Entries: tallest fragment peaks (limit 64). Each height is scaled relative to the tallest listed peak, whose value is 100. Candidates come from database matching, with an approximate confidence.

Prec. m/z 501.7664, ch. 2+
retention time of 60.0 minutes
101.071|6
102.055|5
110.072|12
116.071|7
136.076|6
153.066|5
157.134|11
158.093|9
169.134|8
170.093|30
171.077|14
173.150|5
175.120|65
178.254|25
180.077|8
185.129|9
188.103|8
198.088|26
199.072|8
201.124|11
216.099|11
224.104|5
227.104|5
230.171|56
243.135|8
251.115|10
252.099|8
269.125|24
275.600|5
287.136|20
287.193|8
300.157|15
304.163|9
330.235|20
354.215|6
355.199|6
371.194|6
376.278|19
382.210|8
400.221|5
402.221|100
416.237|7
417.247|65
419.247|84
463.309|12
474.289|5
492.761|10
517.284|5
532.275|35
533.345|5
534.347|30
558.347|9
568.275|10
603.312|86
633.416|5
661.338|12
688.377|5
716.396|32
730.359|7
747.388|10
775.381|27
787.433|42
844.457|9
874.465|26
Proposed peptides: {"QSALADIER": "confident, 99%"}
PTMs: none
Cleavages seen: 8 of 8
Species: Desulfitobacterium hafniense
Order taken from the database: none
Annotation: {"y1": 175.120, "y2": 304.163, "y3": 417.247, "y4": 532.275, "y5": 603.312, "y6": 716.396, "y7": 787.433, "y8": 874.465, "b2": 216.099, "b3": 287.136, "b4": 400.221, "y1-NH3": 158.093, "b2-H2O": 198.088, "b2-NH3": 199.072, "b3-H2O": 269.125, "b4-H2O": 382.210, "b6-H2O": 568.275, "a1": 101.071, "a2": 188.103, "parent-H2O++": 492.761, "int. AL-CO": 157.134, "int. AL": 185.129, "int. IE": 243.135, "int. LAD": 300.157, "int. ALAD": 371.194, "immonium E": 102.055}

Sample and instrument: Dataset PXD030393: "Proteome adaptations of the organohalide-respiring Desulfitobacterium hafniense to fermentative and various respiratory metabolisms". Species of origin: Desulfitobacterium hafniense DCB-2. Recorded for this sample: strain: DCB-2; material: cells; extract: OFF-Gel peptide fraction; fraction: 02. Digestion was done with trypsin. The instrument in this experiment was Orbitrap Fusion Lumos; ions were fragmented by HCD.